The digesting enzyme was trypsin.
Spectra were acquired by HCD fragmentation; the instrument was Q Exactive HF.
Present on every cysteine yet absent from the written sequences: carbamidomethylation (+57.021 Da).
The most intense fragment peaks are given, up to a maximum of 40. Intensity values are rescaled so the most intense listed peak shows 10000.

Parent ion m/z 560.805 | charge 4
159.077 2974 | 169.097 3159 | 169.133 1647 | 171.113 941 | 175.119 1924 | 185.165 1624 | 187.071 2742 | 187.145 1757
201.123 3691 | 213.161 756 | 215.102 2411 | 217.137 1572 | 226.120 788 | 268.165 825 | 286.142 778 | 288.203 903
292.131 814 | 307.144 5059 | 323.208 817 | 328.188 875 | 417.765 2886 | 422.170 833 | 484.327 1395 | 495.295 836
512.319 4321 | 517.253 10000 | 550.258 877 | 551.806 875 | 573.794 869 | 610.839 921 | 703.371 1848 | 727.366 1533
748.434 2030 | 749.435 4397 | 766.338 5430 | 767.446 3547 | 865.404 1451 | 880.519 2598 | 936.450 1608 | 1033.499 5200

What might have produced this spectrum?
* KGVNLPGTIVDLPAVSEKDCK [very strong, 99%]

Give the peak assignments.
{"internal GT": 159.08, "b2-17": 169.10, "internal AV": 171.11, "internal IV-28": 185.17, "internal IV": 213.16, "internal VD": 215.10, "b3-17": 268.17, "y2": 307.14, "internal IVD": 328.19, "y3": 422.17, "a5": 484.33, "b5-17": 495.30, "b5": 512.32, "y9^2": 517.25, "y4": 550.26, "y10^2": 573.79, "b8-18": 749.44, "y6": 766.34, "b8": 767.45, "y7": 865.40, "b9": 880.52, "y8": 936.45, "y9": 1033.50}

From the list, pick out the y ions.
y2, y3, y4, y6, y7, y8, y9 and y10.

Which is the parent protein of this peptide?
Pyruvate kinase (pyk-1, B7WNA0), residues 589 to 609.